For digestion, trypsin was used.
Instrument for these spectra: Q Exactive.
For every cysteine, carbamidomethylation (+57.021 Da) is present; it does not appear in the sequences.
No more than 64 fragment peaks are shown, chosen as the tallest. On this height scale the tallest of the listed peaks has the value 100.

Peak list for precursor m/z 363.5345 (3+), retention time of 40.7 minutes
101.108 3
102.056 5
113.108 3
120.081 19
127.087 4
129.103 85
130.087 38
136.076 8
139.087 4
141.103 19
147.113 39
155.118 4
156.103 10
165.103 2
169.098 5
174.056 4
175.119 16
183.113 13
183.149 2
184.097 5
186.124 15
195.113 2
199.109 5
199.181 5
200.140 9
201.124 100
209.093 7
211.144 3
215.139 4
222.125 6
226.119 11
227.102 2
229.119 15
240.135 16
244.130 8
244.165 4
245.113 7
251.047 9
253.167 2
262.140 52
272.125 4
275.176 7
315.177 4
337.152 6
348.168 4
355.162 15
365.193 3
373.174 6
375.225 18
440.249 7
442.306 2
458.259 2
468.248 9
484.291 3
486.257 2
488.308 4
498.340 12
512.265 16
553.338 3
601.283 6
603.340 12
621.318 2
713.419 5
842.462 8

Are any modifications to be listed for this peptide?
Modifications to report: none.

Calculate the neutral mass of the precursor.
In daltons, 1087.582, from (m/z − 1.00728) × 3.

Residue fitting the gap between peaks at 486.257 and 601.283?
Here the gap is 115.026, a match for aspartate (D) with its residue mass of 115.027.

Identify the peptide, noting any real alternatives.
{"DLEKDLIDK": "99%"}

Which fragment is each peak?
201.124 a2, 129.103 y1-H2O, 262.140 y2, 147.113 y1, 130.087 y1-NH3, 375.225 y3, 229.119 b2, 355.162 int(EKD-H2O), 603.340 y5, 468.248 b4-H2O, 842.462 y7-H2O, 244.130 y2-H2O, 245.113 y2-NH3, 373.174 int(EKD), 601.283 b5, 102.056 imm E, 713.419 y6-H2O, 488.308 y4, 101.108 imm K, 486.257 b4, 458.259 a4